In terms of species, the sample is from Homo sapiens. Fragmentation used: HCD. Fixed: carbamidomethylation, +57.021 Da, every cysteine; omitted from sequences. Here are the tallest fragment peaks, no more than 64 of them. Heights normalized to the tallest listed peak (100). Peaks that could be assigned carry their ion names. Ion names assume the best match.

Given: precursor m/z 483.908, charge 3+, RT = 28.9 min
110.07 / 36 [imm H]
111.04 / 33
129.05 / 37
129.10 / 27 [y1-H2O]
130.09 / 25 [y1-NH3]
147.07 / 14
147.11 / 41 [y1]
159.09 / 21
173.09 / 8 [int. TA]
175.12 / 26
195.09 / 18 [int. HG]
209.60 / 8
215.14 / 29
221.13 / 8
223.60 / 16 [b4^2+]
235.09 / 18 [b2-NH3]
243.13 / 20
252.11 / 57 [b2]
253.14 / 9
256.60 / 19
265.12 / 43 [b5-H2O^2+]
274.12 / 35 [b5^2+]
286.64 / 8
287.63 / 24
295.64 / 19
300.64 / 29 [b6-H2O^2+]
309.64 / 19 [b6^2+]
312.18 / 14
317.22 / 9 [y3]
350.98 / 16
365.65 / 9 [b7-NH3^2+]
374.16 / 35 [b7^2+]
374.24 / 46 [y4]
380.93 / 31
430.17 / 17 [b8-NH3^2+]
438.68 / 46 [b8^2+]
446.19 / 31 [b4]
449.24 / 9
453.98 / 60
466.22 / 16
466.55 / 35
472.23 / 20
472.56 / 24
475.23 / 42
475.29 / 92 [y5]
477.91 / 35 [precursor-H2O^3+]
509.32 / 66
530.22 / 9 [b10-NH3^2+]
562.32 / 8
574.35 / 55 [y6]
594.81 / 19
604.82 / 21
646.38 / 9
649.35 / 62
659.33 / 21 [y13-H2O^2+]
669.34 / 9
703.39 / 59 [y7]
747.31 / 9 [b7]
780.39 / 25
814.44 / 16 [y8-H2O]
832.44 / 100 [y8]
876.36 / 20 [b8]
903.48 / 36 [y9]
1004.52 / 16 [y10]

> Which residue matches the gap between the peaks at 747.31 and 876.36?
Spacing 129.05 -> glutamine (Q) with deamidation, residue mass 129.04.

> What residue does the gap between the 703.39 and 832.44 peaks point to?
The peaks are 129.05 apart, matching glutamate (E) with residue mass 129.04.

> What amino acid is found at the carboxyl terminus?
That is lysine (K).

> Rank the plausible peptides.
{"NHGHTAEQ[Deamidated]VTGGIK": "99%"}